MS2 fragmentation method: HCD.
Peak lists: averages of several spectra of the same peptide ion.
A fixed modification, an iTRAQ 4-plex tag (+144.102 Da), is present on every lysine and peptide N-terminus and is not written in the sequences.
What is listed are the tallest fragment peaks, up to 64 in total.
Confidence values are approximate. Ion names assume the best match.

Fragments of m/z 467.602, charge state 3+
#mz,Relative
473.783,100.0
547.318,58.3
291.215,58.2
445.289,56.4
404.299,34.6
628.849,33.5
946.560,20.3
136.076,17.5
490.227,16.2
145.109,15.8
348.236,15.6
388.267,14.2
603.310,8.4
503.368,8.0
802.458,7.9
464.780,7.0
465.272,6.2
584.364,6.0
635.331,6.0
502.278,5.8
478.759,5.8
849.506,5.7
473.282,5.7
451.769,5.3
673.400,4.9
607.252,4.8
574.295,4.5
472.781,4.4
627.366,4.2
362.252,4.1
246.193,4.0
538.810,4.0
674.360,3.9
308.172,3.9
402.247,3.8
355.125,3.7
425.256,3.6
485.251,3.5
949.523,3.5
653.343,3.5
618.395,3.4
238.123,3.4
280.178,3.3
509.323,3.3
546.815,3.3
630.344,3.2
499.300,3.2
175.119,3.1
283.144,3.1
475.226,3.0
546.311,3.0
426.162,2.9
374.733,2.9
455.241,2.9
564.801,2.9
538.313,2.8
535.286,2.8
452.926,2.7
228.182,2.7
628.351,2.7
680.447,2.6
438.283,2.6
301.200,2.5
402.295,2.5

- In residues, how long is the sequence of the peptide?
  Number of residues: 9.

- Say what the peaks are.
  y1 +K (291.22); y2 +G (348.24); y3 +P (445.29); y4²⁺ +R (301.20); y5²⁺ +F (374.73); y6 +T (849.51); y6²⁺ (425.26); y7 +P (946.56); y7²⁺ (473.78); y8²⁺ +F (547.32); b1 +Y (308.17); b2 +F (455.24); b4 +PT (653.34); b6²⁺ +FR (478.76); y4-NH3 (584.36); y7-H2O²⁺ (464.78); y7-NH3²⁺ (465.27); y8-H2O²⁺ (538.31); y8-NH3²⁺ (538.81); b4-H2O (635.33); a1 (280.18); int PTFR (502.28); Y immonium (136.08); cleaved tag (145.11)

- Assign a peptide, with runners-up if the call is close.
  YFPTFRPGK
Confidence: very strong, 99%
Not ruled out: -